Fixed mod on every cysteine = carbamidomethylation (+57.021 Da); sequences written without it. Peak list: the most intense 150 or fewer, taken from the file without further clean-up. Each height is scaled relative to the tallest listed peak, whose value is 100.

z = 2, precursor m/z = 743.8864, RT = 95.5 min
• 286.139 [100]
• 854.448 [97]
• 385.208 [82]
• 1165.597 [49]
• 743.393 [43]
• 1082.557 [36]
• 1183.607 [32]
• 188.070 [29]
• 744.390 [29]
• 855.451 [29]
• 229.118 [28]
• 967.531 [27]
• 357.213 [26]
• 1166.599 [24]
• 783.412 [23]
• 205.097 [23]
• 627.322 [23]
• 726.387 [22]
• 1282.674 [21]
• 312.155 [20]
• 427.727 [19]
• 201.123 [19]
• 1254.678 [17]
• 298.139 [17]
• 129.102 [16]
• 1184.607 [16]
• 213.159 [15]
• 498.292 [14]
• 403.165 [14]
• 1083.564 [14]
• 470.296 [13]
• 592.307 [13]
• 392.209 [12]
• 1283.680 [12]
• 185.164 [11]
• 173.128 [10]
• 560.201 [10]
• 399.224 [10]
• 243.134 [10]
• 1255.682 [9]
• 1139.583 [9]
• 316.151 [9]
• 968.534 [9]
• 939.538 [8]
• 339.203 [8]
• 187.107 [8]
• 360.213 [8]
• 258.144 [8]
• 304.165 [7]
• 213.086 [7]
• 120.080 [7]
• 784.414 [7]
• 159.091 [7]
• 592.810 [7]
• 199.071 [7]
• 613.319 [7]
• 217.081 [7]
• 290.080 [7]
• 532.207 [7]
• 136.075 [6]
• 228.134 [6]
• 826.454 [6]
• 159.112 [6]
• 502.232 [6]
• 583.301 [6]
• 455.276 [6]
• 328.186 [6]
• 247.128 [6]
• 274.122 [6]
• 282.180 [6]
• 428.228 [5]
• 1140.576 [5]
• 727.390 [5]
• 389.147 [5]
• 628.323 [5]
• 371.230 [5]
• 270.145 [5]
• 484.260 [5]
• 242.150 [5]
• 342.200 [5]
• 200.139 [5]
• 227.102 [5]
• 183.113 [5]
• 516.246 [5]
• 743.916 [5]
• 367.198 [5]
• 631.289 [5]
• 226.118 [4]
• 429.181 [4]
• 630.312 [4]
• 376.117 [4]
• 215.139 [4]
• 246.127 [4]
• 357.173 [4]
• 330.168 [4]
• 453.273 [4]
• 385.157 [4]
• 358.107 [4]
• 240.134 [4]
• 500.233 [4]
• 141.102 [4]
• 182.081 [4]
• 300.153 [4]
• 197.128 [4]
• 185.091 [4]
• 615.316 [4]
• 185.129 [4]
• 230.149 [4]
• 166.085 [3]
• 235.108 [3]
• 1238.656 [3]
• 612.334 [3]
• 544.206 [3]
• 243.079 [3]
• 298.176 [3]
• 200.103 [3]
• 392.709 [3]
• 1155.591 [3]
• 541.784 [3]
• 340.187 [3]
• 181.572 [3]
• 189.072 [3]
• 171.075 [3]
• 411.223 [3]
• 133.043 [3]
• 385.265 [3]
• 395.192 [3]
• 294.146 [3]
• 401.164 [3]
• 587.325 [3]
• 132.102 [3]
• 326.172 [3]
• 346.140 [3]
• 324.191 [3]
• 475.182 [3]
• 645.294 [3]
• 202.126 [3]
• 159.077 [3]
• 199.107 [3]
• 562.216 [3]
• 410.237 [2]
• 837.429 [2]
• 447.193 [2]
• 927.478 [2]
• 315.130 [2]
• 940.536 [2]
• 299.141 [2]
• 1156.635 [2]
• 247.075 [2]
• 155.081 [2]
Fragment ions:
205.097: y1+ +W
304.165: y2+ +V
455.276: b4+
627.322: b6+ +GD
726.387: b7+ +V
783.412: b8+ +G
392.209: b8++
854.448: b9+ +A
427.727: b9++
967.531: b10+ +L
1082.557: b11+ +D
541.784: b11++
1183.607: b12+ +T
592.307: b12++
1282.674: b13+ +V
502.232: y4-H2O+
615.316: y5-H2O+
1165.597: b12-H2O+
583.301: b12-H2O++
826.454: a9+
939.538: a10+
1254.678: a13+
228.134: internal VGA
242.150: internal GAL
286.139: internal LGD
298.139: internal DTV-H2O
300.153: internal ALD
312.155: internal LDT-H2O
316.151: internal DTV
330.168: internal LDT
385.208: internal LGDV
159.091: Imm-W
299.141: internal DTV-H2O 13C
392.709: b8++ 13C
428.228: b9++ 13C
592.810: b12++ 13C
628.323: b6+ 13C
727.390: b7+ 13C
784.414: b8+ 13C
855.451: b9+ 13C
940.536: a10+ 13C
968.534: b10+ 13C
1083.564: b11+ 13C
1166.599: b12-H2O+ 13C
1184.607: b12+ 13C
1255.682: a13+ 13C
1283.680: b13+ 13C
Proposed sequence: RGQLGDVGALDTVW
P(correct): 99%
Other contenders: none
Modified residues: none
Chemical formula: C65H103N19O21
Calculated mass: 1485.7576 Da
Precursor error: +0.4 ppm
Matched intensity: 56%
Cleavages seen: 9 of 13
Protein match: Tyrosine-protein phosphatase non-receptor type 23 (PTPN23, Q9H3S7)
Location: 1182-1195
Organism: Homo sapiens
Measured neutral mass: 1485.758 Da

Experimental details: organism=Homo sapiens. Protease for the digest: chymotrypsin. These are HCD spectra acquired on Orbitrap Eclipse.